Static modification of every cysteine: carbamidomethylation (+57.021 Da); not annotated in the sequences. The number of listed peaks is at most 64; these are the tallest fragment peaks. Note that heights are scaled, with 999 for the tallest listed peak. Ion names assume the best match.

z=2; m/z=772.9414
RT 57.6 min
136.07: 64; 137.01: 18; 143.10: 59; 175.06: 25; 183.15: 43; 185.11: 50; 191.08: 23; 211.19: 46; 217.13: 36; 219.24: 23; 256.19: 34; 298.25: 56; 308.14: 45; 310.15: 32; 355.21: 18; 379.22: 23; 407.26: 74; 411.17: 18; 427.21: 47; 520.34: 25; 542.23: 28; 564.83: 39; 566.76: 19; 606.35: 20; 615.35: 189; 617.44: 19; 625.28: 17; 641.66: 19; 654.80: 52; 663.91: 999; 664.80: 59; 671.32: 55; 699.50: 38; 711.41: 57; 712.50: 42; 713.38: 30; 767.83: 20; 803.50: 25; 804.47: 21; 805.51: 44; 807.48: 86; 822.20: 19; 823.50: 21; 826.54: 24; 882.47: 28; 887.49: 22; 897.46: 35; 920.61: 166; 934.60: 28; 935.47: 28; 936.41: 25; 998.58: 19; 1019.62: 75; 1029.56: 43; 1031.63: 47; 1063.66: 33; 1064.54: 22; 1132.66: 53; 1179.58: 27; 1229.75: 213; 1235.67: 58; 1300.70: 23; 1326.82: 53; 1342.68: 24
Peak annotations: 185.11 y1+; 427.21 y3+; 542.23 y4+; 671.32 y5+; 807.48 y6+; 920.61 y7+; 1019.62 y8+; 1132.66 y9+; 1229.75 y10+; 615.35 y10++; 1326.82 y11+; 663.91 y11++; 699.50 y12++; 219.24 b2+; 1342.68 b12-H2O+; 191.08 a2+
Likeliest peptide: FAPPLVIK(+8)EDELR(+10)
Confidence: very high, 99%
Could also be: n/a
Chemical formula: C59[13C]12H115N11[15N]6O20
Precursor error: -3.0 ppm
Intensity explained: 57%
Cleavages seen: 11 of 12
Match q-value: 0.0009
Residues the ladder does not order: E11-L12

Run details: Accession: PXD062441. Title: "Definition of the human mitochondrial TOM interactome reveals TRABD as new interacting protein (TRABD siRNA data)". Sample source (organism): Homo sapiens. Conditions of this sample: strain: HEK293 Flp-In T-REx; material: whole cell lysate; medium: SILAC DMEM high glucose with 10% dialyzed FBS; time: 72 h after siRNA transfection; silac mix: TRABD siRNA versus non-targeting siRNA. Digestion of the proteins employed trypsin. MS2 spectra: HCD, acquired on Orbitrap Ascend. Fragment masses are of low resolution, good to about 0.5 m/z.